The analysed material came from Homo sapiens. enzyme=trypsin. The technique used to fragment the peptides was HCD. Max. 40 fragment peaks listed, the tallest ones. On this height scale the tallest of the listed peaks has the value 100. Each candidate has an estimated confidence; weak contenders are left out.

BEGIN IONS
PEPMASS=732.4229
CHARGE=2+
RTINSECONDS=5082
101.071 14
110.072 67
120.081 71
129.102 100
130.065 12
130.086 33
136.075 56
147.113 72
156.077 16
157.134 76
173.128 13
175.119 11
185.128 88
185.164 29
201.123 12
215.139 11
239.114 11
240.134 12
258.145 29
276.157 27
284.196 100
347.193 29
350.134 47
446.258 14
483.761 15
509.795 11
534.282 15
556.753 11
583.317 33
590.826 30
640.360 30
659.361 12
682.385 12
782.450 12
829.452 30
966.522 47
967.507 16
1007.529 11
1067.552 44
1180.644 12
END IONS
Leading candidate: ALVITHFVHVAEK (0.99)
Modified residues: none
Molecular formula: C69H110N18O17
Calculated mass: 1462.8296 Da
Error: +1.1 ppm
Intensity explained: 80%
Cleavages seen: 11 of 12
Protein: RAS guanyl-releasing protein 2 (RASGRP2, Q7LDG7)
Protein's organism: Homo sapiens
Fragment matches: 129.10 -> y1-H2O | 284.20 -> b3 | 185.13 -> b2 | 157.13 -> a2 | 147.11 -> y1 | 120.08 -> imm. F | 110.07 -> imm. H | 966.52 -> y8 | 1067.55 -> y9 | 130.09 -> y1-NH3 | 583.32 -> y5 | 640.36 -> y11^2 | 829.45 -> y7 | 590.83 -> y10^2 | 347.19 -> y3 | 258.15 -> y2-H2O | 276.16 -> y2 | 534.28 -> y9^2 | 483.76 -> y8^2 | 446.26 -> y4 | 659.36 -> b12^2 | 782.45 -> b7 | 1180.64 -> y10 | 682.39 -> y6 | 509.80 -> b9^2 | 215.14 -> int IT | 239.11 -> int TH